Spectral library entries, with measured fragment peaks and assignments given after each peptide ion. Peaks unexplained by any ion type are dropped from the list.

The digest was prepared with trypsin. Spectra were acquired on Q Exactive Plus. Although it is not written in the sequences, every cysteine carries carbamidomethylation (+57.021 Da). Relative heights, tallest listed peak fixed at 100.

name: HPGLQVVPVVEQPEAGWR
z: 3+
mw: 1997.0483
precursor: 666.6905
masses: [159.091,169.133,175.119,197.128,235.120,316.679,358.178,366.214,489.255,632.351,634.333,715.351,731.420,843.411,927.541,972.451,1026.607,1071.525,1267.641]
heights: [23,10,19,12,8,9,14,10,11,54,10,100,49,19,28,26,19,15,29]
ion: ["imm. W","int. VP-CO","y1","int. VP","b2","b6^2","y6^2","b7^2","y4","b6","y11^2","y6","b7","y7","b9","y8","b10","y9","y11"]
Probability: 0.99

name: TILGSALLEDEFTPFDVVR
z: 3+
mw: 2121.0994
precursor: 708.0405
masses: [175.118,187.144,215.139,227.067,245.076,329.181,373.253,417.228,488.281,525.301,543.314,635.348,638.383,656.399,732.402,751.471,833.451,980.519,1224.581,1353.636]
heights: [6,33,15,3,7,4,7,3,5,7,3,5,3,5,100,3,29,17,6,6]
ion: ["y1","a2","b2","int. ED-H2O","int. ED","int. LGSA","y3","y7^2","y4","b6-H2O","b6","y5","b7-H2O","b7","y6","b8-H2O","y7","y8","y10","y11"]
Probability: 0.99

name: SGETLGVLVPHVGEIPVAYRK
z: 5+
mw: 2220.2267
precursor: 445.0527
masses: [157.097,185.165,187.071,213.160,235.119,270.181,274.103,334.187,357.140,375.151,466.278,520.250,527.246,537.315,545.257,633.336,636.382,733.434,1032.583,1131.652,1268.709,1365.763]
heights: [6,17,6,8,26,10,11,7,10,14,6,27,13,37,9,24,21,100,19,22,16,58]
ion: ["int. GV","int. VL-CO","int. GE","int. VL","int. PH","int. LGV","b3","int. VPH","b4-H2O","b4","y3","int. PHVGE","b6-H2O","y4","b6","int. PHVGEI","y5","y6","y9","y10","y11","y12"]
Probability: 0.99

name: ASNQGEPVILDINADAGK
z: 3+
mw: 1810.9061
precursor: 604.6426
masses: [129.102,169.133,186.087,197.128,201.124,204.135,229.118,243.109,275.171,342.201,390.197,401.178,461.236,538.325,558.247,569.227,570.221,575.276,587.240,684.296,688.361,765.353,766.336,783.362,803.388,879.418,896.443,916.469,1029.554]
heights: [11,12,5,9,13,7,10,6,14,7,10,5,13,12,5,7,13,44,26,15,36,5,26,61,100,10,17,67,27]
ion: ["y1-H2O","int. PV-CO","int. QG","int. PV","int. LD-CO","y2","int. LD","int. NQ","y3","int. ILD","y4","b4","y5","int. PVILD","y6-NH3","b6-H2O","b6-NH3","y6","b6","b7","y7","b8-H2O","b8-NH3","b8","y8","b9-NH3","b9","y9","y10"]
Probability: 0.99